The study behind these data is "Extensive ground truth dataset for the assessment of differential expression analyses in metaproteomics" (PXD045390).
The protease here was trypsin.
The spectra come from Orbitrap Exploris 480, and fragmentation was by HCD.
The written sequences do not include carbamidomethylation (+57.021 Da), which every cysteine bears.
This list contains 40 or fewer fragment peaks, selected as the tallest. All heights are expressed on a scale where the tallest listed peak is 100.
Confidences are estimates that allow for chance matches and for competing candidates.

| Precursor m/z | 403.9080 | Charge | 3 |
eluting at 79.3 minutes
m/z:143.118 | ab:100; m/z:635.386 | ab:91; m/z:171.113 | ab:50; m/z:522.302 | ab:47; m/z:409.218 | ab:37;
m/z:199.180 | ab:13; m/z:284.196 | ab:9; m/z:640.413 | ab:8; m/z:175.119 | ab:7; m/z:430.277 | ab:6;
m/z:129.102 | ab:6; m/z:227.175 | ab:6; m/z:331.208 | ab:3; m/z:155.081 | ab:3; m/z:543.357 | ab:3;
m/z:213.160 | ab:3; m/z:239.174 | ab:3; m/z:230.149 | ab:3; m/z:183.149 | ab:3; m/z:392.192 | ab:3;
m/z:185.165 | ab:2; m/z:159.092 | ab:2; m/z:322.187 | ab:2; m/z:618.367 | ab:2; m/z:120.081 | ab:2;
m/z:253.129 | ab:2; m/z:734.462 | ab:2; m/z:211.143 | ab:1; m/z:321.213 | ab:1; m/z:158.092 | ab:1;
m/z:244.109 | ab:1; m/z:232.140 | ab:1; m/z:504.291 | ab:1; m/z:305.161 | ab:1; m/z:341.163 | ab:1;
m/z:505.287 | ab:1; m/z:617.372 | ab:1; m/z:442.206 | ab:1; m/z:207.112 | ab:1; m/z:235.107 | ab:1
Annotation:
175.119  y1 +R
232.140  y2 +G
331.208  y3 +V
430.277  y4 +V
543.357  y5 +I
640.413  y6 +P
155.081  b2 +PG
341.163  b3 +W
442.206  b4 +T
158.092  y1-NH3
159.092  immonium W
Call: PGWTKPIVVGR, probability 0.90
Modified residues: none
Calculated mass: 1208.7030 Da
Bonds covered: 9 of 10
Measured neutral mass: 1208.702 Da
Termini: one end was not made by the enzyme